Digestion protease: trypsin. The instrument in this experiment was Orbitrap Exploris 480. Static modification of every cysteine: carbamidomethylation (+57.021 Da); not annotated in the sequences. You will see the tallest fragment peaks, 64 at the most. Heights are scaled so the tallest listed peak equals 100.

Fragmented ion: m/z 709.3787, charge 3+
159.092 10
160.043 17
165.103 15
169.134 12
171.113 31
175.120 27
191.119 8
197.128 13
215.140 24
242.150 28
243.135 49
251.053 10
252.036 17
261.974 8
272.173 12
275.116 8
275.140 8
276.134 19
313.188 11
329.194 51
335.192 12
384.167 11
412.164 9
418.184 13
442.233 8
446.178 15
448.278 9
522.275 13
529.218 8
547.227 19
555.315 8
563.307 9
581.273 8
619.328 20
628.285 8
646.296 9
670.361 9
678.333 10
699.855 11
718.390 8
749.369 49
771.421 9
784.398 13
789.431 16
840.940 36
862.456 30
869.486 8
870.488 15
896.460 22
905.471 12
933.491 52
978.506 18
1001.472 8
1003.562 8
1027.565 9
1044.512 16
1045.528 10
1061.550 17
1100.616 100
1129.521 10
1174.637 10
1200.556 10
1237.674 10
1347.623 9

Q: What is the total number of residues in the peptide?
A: Peptide length = 19 residues.

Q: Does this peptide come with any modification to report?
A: No modification to report.

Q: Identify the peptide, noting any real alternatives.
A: VAFQLNDTHPTIAVAELMR - 90%

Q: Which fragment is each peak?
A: b2 = 171.11 | y1 = 175.12 | int AVA = 242.15 | y5 = 619.33 | y6 = 718.39 | y7-H2O = 771.42 | y14++ = 784.40 | y7 = 789.43 | y15++ = 840.94 | y16-NH3++ = 896.46 | y17++ = 978.51 | y9 = 1003.56 | y10 = 1100.62 | y11 = 1237.67
Probable second peptide in the scan: LEIQAIADDITSK (2+, m/z 708.89): b2 = 243.14 | y3 = 335.19 | y4 = 448.28 | b5 = 555.32 | y5 = 563.31 | y6 = 678.33 | y7 = 749.37 | y8 = 862.46 | y9 = 933.49 | y10 = 1061.55 | y11 = 1174.64